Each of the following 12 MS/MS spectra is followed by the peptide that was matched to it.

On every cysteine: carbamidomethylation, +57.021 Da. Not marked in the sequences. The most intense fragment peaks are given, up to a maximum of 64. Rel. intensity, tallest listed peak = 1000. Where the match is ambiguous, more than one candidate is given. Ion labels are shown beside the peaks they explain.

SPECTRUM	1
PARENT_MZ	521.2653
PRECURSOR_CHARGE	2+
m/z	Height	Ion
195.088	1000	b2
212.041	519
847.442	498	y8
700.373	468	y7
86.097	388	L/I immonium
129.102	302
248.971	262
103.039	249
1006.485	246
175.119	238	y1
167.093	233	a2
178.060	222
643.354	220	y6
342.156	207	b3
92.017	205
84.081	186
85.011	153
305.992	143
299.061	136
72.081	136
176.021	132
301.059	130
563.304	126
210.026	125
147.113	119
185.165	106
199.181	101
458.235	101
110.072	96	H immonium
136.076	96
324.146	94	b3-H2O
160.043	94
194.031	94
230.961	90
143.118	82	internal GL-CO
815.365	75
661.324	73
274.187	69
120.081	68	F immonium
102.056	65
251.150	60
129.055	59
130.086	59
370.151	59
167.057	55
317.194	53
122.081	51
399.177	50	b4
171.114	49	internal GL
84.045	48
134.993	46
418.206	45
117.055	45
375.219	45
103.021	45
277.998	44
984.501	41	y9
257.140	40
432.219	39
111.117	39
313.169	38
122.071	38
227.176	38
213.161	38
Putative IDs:
  GHFGPGLSNR, probability 0.99
Neutral mass: 1040.516 Da

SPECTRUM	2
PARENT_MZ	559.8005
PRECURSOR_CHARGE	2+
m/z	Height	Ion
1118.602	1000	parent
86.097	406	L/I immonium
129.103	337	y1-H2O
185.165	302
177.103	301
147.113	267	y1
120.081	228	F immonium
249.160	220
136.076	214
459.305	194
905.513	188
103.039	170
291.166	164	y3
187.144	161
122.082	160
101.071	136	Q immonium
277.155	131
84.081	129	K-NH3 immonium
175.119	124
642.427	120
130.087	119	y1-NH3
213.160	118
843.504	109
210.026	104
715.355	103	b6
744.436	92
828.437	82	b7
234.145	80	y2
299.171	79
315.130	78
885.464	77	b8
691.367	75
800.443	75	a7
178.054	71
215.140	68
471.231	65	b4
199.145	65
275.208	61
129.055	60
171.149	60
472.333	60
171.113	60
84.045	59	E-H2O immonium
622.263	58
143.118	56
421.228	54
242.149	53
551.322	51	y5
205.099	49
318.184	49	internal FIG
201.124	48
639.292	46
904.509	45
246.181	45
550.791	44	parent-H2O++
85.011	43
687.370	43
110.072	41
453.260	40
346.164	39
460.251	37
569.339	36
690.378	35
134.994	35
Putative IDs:
  GRQEPFIGSK, probability 0.99
Neutral mass: 1117.586 Da

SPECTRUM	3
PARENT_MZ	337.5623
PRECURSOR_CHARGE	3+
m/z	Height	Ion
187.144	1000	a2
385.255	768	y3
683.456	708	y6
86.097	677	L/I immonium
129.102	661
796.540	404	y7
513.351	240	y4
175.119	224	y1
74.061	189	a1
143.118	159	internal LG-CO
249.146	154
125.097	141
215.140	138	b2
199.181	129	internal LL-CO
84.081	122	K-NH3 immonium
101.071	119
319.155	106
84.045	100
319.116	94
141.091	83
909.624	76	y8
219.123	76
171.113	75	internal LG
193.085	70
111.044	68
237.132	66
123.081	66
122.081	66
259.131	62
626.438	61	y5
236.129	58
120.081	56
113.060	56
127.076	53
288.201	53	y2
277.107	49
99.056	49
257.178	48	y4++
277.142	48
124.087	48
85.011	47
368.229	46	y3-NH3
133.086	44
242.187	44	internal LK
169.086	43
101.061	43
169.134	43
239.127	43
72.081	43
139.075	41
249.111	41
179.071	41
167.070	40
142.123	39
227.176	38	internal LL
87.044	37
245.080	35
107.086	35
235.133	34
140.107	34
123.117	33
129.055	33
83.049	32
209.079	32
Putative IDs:
  TLLGLKPLR, probability 0.99
Neutral mass: 1009.665 Da

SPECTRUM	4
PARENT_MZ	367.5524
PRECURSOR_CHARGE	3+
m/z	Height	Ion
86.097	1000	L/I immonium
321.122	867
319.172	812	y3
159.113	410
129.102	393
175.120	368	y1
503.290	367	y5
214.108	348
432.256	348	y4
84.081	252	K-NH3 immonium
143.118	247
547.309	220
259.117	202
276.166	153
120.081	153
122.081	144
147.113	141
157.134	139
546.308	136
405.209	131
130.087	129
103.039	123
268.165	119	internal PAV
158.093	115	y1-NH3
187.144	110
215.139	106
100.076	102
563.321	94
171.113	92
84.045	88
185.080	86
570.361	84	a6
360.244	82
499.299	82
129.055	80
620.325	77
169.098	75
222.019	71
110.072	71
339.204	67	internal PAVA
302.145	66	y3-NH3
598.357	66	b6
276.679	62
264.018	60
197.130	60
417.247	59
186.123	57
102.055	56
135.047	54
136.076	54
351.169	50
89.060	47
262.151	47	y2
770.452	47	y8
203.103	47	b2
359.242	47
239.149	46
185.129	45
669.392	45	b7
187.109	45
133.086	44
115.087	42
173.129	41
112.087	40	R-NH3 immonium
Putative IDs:
  TTKPAVAIGSR, probability 0.99
Neutral mass: 1099.635 Da

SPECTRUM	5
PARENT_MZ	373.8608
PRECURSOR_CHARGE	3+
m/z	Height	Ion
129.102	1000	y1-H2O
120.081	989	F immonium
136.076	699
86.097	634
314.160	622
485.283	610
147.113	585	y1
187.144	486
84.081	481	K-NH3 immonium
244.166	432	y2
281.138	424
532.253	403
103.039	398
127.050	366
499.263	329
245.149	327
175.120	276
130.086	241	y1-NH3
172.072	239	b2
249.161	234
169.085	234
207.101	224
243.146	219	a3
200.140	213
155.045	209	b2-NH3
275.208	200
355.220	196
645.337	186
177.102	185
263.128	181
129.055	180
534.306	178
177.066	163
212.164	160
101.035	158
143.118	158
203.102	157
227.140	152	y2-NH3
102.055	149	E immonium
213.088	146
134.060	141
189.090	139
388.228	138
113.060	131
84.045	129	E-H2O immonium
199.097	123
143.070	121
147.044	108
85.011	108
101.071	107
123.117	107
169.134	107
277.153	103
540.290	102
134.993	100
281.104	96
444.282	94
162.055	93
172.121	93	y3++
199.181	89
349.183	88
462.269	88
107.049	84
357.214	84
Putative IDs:
  GNVTEFEVPK, probability 0.90
Neutral mass: 1118.561 Da

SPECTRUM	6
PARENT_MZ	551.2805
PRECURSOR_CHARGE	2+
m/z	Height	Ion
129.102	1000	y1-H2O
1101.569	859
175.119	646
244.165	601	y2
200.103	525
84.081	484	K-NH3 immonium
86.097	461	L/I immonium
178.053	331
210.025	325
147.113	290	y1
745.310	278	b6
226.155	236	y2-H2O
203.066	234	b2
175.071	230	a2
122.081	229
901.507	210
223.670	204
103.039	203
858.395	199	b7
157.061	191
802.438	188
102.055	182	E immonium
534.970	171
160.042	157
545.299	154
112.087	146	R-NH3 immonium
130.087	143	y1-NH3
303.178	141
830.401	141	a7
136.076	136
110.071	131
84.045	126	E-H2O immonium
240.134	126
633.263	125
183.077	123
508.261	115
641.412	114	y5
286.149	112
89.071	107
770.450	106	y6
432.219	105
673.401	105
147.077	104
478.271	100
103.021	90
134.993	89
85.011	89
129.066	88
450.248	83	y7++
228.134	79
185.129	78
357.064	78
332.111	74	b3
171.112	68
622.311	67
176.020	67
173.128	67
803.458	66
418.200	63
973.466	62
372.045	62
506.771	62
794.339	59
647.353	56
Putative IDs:
  SDEEQRIPK, probability 0.99
Neutral mass: 1100.546 Da

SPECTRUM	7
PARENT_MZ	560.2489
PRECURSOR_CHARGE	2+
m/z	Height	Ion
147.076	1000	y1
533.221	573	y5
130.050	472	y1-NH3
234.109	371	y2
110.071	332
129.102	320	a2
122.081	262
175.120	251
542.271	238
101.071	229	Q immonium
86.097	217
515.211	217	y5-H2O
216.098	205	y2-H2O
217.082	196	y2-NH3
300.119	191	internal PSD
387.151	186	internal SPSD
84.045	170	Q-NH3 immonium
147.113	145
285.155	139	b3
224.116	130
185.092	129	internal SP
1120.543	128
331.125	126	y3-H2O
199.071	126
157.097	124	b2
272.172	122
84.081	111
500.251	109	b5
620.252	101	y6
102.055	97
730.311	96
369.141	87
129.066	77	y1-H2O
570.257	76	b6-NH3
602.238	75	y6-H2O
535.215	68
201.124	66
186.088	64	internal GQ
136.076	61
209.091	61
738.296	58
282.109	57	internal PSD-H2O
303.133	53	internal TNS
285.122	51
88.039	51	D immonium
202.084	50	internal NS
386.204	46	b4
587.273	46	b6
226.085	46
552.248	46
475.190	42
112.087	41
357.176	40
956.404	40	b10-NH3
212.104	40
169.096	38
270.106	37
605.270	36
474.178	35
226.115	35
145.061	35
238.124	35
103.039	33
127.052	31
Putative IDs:
  VGQTNSPSDSQ, probability 0.99
Neutral mass: 1118.483 Da

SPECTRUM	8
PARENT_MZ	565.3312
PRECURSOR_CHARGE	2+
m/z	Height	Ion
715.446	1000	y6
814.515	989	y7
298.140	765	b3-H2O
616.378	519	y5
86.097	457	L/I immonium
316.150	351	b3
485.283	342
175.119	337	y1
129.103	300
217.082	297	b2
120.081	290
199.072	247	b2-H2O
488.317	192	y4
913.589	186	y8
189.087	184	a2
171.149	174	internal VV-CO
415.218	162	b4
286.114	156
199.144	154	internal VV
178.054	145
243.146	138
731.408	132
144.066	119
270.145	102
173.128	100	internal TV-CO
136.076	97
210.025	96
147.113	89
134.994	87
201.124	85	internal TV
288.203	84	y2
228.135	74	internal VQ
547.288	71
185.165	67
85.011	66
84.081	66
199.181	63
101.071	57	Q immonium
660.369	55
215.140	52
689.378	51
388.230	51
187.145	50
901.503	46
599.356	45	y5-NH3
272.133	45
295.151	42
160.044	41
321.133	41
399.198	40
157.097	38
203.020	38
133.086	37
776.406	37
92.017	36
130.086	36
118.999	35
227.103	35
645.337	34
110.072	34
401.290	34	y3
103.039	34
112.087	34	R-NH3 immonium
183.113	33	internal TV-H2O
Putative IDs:
  DTVVVQSLIR, probability 0.99
Neutral mass: 1128.648 Da

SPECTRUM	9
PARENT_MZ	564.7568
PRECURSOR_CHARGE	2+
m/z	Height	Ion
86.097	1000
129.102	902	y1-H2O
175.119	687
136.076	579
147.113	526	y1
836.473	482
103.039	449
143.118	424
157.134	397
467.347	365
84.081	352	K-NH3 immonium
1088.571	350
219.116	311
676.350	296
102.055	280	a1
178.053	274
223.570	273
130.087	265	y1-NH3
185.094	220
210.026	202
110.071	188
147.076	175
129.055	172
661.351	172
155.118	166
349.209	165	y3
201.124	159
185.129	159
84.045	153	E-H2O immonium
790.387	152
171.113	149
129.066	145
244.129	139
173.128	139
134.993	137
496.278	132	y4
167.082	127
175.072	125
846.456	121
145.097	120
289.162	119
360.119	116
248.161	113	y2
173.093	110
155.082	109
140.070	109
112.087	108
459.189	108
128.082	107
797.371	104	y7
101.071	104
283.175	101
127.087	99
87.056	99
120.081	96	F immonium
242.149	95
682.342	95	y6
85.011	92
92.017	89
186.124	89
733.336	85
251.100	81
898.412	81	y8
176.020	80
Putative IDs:
  ETTDDAFTTK, probability 0.90
Neutral mass: 1127.499 Da

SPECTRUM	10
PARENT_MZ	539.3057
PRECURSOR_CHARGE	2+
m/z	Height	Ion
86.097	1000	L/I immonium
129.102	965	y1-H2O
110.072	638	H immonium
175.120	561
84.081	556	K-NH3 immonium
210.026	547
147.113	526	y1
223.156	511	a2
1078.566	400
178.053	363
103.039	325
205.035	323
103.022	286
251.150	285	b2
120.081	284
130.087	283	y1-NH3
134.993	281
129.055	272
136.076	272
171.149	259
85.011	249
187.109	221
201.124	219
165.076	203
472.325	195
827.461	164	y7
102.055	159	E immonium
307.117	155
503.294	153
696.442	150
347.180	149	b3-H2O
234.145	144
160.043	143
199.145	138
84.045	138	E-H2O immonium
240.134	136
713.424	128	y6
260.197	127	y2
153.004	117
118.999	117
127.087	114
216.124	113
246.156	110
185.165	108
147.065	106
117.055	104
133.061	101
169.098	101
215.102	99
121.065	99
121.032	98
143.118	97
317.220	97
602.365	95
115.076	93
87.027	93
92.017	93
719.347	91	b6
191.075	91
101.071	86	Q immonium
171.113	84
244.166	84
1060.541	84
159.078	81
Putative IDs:
  HINPQEVLK, probability 0.99
Neutral mass: 1076.597 Da

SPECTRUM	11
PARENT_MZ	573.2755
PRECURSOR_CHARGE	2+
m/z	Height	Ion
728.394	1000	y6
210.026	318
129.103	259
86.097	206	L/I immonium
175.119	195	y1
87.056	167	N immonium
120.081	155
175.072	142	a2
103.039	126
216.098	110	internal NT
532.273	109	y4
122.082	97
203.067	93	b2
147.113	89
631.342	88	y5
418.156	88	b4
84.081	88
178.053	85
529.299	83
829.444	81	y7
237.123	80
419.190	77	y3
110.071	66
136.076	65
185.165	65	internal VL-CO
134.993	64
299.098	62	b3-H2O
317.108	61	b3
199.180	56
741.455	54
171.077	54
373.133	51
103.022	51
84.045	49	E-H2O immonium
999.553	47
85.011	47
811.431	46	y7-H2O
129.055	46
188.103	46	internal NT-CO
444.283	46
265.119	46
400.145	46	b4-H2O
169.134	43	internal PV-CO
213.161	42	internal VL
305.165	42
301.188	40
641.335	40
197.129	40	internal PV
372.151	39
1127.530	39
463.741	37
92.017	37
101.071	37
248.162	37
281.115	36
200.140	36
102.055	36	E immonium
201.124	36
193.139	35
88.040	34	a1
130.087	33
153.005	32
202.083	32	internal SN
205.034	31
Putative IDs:
  DSNTPVLDER, probability 0.99
Neutral mass: 1144.536 Da

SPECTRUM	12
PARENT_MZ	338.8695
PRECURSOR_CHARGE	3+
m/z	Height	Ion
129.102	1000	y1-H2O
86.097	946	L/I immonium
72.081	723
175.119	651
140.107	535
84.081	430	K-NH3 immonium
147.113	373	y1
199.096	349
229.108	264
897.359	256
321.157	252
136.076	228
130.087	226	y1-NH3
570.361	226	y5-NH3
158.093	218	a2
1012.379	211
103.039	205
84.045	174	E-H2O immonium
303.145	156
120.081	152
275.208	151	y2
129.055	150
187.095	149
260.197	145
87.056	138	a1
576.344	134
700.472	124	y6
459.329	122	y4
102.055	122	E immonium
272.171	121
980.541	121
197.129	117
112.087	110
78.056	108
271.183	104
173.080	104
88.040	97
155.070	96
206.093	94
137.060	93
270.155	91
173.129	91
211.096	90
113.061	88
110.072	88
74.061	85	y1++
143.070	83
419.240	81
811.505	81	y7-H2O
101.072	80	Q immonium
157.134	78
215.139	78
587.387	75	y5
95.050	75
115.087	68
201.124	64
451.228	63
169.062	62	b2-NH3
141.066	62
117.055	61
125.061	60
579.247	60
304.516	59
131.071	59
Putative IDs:
  NAEIQAIKK, probability 0.99
Neutral mass: 1013.587 Da

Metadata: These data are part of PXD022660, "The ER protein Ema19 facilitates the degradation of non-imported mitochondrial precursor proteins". Organisms in this study: Chlamydomonas reinhardtii and Saccharomyces cerevisiae. Yeast grown in full glucose medium, glass-bead lysis, GFP-Trap pull-down, on-bead trypsin digest, C18 stage tips; 30 cm C18 column, 90 min gradient, Q Exactive HF, data-dependent top15 HCD. Peptides were generated by digestion with trypsin. For these measurements the instrument was Q Exactive HF. Processing: isotope clusters collapsed and converted to charge 1; other peaks left as measured.